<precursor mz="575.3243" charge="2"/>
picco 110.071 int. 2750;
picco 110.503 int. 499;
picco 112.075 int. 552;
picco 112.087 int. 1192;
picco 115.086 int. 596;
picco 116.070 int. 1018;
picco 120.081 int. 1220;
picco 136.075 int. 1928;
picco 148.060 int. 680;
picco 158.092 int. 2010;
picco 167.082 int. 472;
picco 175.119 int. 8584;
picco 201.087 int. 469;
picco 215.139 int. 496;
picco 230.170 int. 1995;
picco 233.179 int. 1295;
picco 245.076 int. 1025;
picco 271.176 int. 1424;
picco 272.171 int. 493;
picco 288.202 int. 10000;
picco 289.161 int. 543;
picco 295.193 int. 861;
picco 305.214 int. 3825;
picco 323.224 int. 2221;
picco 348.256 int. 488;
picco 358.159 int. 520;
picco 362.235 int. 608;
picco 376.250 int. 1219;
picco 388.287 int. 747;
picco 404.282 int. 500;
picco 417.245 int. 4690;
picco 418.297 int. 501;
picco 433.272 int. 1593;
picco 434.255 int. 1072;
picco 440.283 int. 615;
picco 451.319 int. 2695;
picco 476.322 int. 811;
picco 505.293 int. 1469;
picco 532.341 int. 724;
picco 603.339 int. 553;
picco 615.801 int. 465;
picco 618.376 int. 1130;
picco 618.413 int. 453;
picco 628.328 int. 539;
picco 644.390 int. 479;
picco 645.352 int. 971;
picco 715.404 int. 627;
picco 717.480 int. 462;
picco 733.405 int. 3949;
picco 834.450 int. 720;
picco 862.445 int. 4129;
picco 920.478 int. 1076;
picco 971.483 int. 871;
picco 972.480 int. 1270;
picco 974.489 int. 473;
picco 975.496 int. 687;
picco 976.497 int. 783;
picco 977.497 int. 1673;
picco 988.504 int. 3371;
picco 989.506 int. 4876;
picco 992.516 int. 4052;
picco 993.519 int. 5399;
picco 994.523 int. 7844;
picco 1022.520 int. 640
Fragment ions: y1 +R at 175.119 | y2 +L at 288.202 | y3 +E at 417.245 | y5 +LD at 645.352 | b1 +[TMTpro]-A at 376.250 | b2 +E at 505.293 | b3 +L at 618.376 | b4 +D at 733.405 | b5 +E at 862.445 | y1-NH3 at 158.092 | y2-NH3 at 271.176 | y5-NH3 at 628.328 | a1 at 348.256 | a5 at 834.450 | internal ELD at 358.159 | immonium R-NH3 at 112.087 | intact tag at 305.214
Best match: [TMTpro]-AELDELR
Reliability: very strong, 98%
PTMs: a TMTpro tag on the N-terminus
Precursor mass error: -1.9 ppm
Matched intensity: 42%
Backbone bonds with an ion: 6 of 6
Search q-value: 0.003
Measured neutral mass: 1148.634 Da
Residues whose order the peaks leave open: none

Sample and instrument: In terms of species, the sample is from Homo sapiens. The peptides come from proteins digested with trypsin. Fragmentation by HCD; spectra measured on Orbitrap Exploris 480.